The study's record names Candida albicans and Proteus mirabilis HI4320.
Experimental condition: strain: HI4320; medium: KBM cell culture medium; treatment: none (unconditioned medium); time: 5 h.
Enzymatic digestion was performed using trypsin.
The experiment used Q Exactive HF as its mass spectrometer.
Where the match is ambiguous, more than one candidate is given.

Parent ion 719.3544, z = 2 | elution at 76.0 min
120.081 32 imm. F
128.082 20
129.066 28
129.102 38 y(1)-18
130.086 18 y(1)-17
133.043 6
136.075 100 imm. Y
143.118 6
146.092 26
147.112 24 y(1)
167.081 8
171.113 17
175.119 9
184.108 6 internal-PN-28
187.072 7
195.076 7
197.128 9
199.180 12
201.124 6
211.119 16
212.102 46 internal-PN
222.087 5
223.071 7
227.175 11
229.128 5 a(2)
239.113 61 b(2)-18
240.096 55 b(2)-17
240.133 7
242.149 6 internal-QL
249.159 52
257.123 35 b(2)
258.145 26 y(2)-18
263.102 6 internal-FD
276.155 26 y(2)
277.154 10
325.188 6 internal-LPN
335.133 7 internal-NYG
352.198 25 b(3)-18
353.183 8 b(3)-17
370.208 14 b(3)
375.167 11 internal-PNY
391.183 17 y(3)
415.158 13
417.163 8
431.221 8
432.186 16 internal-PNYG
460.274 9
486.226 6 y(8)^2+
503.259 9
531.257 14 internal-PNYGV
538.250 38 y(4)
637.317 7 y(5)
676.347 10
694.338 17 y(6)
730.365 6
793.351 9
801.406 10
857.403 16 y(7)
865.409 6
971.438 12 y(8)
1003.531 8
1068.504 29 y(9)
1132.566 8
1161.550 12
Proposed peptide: QQLPNYGVFDEK - 0.99
Modifications: none; Molecular formula: C65H96N16O21; Error: +0.5 ppm; Intensity explained: 65%; Cleavages seen: 10 of 11; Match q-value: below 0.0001; Organism: Proteus mirabilis; Order not fixed by the main ion series: none